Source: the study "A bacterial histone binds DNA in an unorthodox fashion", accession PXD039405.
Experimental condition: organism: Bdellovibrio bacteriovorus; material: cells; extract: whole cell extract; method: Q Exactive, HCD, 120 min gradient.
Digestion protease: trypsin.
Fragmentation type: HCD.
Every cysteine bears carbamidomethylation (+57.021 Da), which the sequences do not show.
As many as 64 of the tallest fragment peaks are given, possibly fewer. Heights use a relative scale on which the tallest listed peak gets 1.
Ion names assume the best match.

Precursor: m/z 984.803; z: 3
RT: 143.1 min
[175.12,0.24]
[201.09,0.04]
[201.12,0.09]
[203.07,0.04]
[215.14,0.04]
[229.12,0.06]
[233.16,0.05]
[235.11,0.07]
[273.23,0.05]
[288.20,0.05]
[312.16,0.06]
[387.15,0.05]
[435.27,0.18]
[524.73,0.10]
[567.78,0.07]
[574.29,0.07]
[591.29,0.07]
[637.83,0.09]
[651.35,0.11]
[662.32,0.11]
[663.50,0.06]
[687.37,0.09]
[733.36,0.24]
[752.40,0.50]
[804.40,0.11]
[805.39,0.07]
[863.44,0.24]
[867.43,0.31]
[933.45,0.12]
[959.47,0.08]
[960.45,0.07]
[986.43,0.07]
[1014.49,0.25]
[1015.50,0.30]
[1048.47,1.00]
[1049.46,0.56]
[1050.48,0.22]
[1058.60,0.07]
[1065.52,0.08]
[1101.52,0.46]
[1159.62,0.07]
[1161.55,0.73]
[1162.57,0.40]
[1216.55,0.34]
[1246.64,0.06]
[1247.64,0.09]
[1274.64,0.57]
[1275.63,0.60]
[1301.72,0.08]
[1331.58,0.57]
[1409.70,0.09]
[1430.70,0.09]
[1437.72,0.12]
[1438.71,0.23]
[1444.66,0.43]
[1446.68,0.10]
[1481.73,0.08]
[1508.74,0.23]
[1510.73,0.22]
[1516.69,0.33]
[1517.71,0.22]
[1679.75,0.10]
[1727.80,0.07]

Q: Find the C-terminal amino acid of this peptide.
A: Arginine, symbol R.

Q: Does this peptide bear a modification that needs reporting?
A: None.

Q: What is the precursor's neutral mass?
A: A neutral mass of 2951.387 Da follows from (m/z − 1.00728) × 3.

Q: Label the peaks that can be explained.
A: 175.12 y1 +R, 288.20 y2 +I, 435.27 y3 +F, 651.35 y5 +SE, 752.40 y6 +T, 867.43 y7 +D, 1014.49 y8 +F, 1101.52 y9 +S, 1216.55 y10 +D, 1331.58 y11 +D, 1444.66 y12 +I, 662.32 b5, 733.36 b6 +A, 804.40 b7 +A, 933.45 b8 +E, 1048.47 b9 +D, 524.73 b9^2, 1161.55 b10 +I, 1274.64 b11 +L, 637.83 b11^2, 1437.72 b12 +Y, 1508.74 b13 +A, 1246.64 a11, 201.09 int(AE), 201.12 int(DI-28), 203.07 int(DS), 229.12 int(DI), 235.11 int(YA), 387.15 int(AAED), 1015.50 y8 iso1, 1247.64 a11 iso1

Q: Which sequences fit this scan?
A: {"DRYNIAAEDILYAIDDSFDTSEFIR": "99%"}

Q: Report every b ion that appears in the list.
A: b5, b6, b7, b8, b9, b10, b11, b12 and b13.

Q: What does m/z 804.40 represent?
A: m/z: 804.40 | Ion: b7 | Description: the first 7 residues (DRYNIAA), charge 1+

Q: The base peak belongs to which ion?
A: m/z 1048.47 is labelled b9, which refers to the first 9 residues (DRYNIAAED), charge 1+.

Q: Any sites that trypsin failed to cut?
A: The enzyme failed to cut after R2, giving a count of 1.